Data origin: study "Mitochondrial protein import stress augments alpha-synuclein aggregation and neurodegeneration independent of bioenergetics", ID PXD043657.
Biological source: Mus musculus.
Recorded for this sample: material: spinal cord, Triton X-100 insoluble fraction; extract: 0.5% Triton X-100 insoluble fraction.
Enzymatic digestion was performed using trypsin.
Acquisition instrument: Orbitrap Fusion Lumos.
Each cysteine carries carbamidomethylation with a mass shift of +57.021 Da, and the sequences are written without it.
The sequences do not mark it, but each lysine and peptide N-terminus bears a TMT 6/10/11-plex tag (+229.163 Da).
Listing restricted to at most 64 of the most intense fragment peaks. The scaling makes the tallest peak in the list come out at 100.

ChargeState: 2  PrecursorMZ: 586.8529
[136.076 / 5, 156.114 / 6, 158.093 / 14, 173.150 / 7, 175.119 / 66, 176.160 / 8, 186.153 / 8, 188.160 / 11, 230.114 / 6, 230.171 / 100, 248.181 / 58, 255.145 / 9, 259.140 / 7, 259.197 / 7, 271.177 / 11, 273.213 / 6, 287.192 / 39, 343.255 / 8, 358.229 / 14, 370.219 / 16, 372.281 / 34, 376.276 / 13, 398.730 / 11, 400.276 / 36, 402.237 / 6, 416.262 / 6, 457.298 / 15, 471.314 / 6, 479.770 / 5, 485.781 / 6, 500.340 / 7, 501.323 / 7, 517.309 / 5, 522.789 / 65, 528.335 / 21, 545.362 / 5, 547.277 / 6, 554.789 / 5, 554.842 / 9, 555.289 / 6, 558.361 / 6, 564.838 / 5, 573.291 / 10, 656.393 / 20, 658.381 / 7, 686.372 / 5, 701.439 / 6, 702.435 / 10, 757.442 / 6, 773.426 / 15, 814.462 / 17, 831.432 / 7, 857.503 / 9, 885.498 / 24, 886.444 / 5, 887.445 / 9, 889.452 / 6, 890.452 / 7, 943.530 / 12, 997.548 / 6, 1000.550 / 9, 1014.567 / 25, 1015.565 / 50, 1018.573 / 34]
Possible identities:
- GLGAQTGALR - 0.99
Calculated mass: 1171.6876 Da | Stretches of unproven order: none
Explained peaks: {"y1-NH3": 158.093, "y1": 175.119, "internal TGA": 230.114, "whole tag": 230.171, "a1": 259.197, "y2-NH3": 271.177, "b1": 287.192, "a2": 372.281, "b2": 400.276, "y4": 416.262, "b3": 457.298, "a4": 500.340, "y5": 517.309, "b4": 528.335, "b5": 656.393, "b6": 757.442, "y8": 773.426, "b7": 814.462, "a8": 857.503, "b8": 885.498}